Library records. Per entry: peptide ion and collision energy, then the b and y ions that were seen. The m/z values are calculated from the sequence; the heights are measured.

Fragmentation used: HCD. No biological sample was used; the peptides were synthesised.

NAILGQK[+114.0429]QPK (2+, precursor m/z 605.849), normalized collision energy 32
147.113	4	y1
186.087	58	b2
244.166	16	y2
299.171	63	b3
372.224	7	y3
400.225	3	y6²⁺
412.255	5	b4
456.767	8	y7²⁺
513.309	6	y8²⁺
548.827	3	y9²⁺
597.336	2	b6
614.362	11	y4
742.421	10	y5
799.442	100	y6
912.526	95	y7
1025.610	17	y8

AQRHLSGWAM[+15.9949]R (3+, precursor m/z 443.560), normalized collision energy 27
175.119	10	y1
200.103	3	b2
247.135	30	b4²⁺
290.139	3	y4²⁺
303.677	47	b5²⁺
322.154	3	y2
347.193	57	b6²⁺
356.204	15	b3
362.166	3	y6²⁺
375.704	17	b7²⁺
393.191	27	y3
418.708	3	y7²⁺
468.744	13	b8²⁺
487.237	3	y8²⁺
493.263	100	b4
504.262	13	b9²⁺
565.288	15	y9²⁺
579.271	12	y4
606.347	8	b5
629.317	12	y10²⁺
636.292	47	y5
693.379	3	b6
723.324	60	y6
750.401	10	b7
836.408	5	y7

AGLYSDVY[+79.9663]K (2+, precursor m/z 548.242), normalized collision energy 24
129.066	3	b2
147.113	2	y1
242.150	40	b3
390.142	9	y2
405.213	11	b4
427.670	14	y6²⁺
484.212	27	y7²⁺
489.211	8	y3
492.245	3	b5
512.723	7	y8²⁺
604.238	19	y4
607.272	2	b6
691.270	100	y5
706.341	1	b7
854.333	97	y6
949.370	1	b8
967.417	7	y7
1024.439	9	y8